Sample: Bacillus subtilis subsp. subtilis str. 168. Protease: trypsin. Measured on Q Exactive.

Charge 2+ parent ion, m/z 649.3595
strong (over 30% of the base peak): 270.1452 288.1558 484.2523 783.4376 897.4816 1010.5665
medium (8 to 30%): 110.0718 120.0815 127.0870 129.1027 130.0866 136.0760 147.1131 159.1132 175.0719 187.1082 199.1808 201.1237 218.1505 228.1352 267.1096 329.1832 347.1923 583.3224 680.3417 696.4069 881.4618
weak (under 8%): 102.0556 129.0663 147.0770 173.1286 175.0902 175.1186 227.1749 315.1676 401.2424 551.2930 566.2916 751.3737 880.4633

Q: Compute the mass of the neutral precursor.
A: The value is 1296.704 Da, the product of (m/z − 1.00728) and 2.

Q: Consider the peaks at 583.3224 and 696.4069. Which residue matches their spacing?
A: The spacing of 113.0845 matches leucine or isoleucine (L/I), whose residue mass is 113.0841.

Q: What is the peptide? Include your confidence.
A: SSLLNSLVHEAK
Estimated confidence: 99%

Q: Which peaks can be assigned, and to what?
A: 102.0556: imm. E, 110.0718: imm. H, 129.1027: y1-H2O, 130.0866: y1-NH3, 147.0770: a2, 147.1131: y1, 175.0719: b2, 199.1808: int. LL-CO, 201.1237: y2-NH3, 218.1505: y2, 227.1749: int. LL, 228.1352: int. LN, 267.1096: int. HE, 270.1452: b3-H2O, 288.1558: b3, 315.1676: int. LNS, 329.1832: y3-H2O, 347.1923: y3, 401.2424: b4, 484.2523: y4, 566.2916: y5-NH3, 583.3224: y5, 696.4069: y6, 783.4376: y7, 880.4633: y8-NH3, 897.4816: y8, 1010.5665: y9

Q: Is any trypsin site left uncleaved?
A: Missed sites: 0.

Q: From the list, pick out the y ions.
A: y1, y2, y3, y4, y5, y6, y7, y8 and y9.

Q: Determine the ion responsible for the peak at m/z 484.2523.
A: Identity of m/z 484.2523: y4 - the last 4 residues (HEAK), charge 1+.

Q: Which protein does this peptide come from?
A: tRNA modification GTPase MnmE (mnmE, P25811), residues 235 to 246.